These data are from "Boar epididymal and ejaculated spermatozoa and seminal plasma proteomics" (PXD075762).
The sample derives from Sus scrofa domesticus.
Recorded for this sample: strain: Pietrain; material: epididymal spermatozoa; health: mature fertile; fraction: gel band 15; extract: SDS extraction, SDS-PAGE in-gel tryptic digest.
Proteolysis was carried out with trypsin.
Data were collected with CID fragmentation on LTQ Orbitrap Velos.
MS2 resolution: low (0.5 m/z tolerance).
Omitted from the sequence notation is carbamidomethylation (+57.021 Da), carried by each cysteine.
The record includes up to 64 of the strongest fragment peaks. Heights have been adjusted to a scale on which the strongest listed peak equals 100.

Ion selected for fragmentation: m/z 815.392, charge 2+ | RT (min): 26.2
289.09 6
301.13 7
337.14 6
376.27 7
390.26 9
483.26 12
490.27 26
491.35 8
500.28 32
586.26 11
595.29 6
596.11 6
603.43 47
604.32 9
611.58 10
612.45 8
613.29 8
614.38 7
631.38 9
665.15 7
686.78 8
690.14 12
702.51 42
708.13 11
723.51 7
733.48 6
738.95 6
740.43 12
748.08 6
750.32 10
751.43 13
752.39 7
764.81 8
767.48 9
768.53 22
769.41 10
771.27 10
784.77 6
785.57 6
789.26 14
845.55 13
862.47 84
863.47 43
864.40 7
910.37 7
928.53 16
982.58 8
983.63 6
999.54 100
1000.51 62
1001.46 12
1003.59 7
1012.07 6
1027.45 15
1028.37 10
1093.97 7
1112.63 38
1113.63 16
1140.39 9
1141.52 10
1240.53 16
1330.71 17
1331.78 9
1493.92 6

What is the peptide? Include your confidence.
TNSSQLHCVLNSNR (99%)

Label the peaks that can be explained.
y2: 289.09
y3: 376.27
b4: 390.26
y4: 490.27
y4 isotope: 491.35
b5-H2O or y8 2+: 500.28
y5-NH3: 586.26
y5: 603.43
y5 isotope: 604.32
b6-H2O: 613.29
b6: 631.38
y6: 702.51
y12 2+: 708.13
a7: 740.43
b7-H2O: 750.32
b7-NH3: 751.43
b7-NH3 isotope: 752.39
y13 2+: 764.81
b7: 768.53
b7 isotope: 769.41
y7-NH3: 845.55
y7: 862.47
y7 isotope: 863.47
b8-H2O: 910.37
b8: 928.53
y8-NH3: 982.58
y8-NH3 isotope: 983.63
y8: 999.54
y8 isotope: 1000.51
b9: 1027.45
b9 isotope: 1028.37
y9: 1112.63
y9 isotope: 1113.63
b10: 1140.39
y10: 1240.53

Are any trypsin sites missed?
None were missed.

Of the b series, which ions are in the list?
b4, b6, b7, b8, b9 and b10.

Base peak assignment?
The peak at m/z 999.54 is y8: the last 8 residues (HCVLNSNR), charge 1+.